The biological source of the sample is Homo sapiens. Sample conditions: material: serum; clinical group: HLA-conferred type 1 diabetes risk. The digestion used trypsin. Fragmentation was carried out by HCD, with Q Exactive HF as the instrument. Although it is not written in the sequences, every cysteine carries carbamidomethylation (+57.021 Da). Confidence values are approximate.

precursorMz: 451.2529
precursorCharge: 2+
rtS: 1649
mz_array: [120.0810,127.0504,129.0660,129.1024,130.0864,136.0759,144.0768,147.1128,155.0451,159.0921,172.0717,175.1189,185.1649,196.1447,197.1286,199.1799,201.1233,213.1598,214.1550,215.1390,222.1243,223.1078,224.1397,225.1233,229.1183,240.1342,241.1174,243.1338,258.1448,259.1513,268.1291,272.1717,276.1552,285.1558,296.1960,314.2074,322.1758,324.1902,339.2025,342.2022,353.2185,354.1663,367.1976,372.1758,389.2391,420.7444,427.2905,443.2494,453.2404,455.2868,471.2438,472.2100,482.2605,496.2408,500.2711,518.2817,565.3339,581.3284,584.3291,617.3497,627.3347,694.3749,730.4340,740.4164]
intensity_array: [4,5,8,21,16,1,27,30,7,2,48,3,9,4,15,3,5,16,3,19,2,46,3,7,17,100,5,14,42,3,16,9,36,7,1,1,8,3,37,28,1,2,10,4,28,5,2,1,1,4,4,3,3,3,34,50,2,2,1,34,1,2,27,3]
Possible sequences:
* (carb)-QLVEIEK, probability 80%
* anything else, probability 20%
Observed mass: 900.491 Da
Fragment matches:
147.1128  y1+ +K
276.1552  y2+ +E
389.2391  y3+ +I
518.2817  y4+ +E
617.3497  y5+ +V
730.4340  y6+ +L
172.0717  b1+ +(carb)-Q
285.1558  b2+ +L
129.1024  y1-H2O+
130.0864  y1-NH3+
258.1448  y2-H2O+
500.2711  y4-H2O+
268.1291  b2-NH3+
367.1976  b3-NH3+
496.2408  b4-NH3+
144.0768  a1+
185.1649  int. LV-CO
201.1233  int. VE-CO
213.1598  int. LV
215.1390  int. EI-CO
225.1233  int. EI-H2O
229.1183  int. VE
243.1338  int. EI
324.1902  int. LVE-H2O
342.2022  int. LVE
354.1663  int. EIE-H2O
372.1758  int. EIE
455.2868  int. LVEI
471.2438  int. VEIE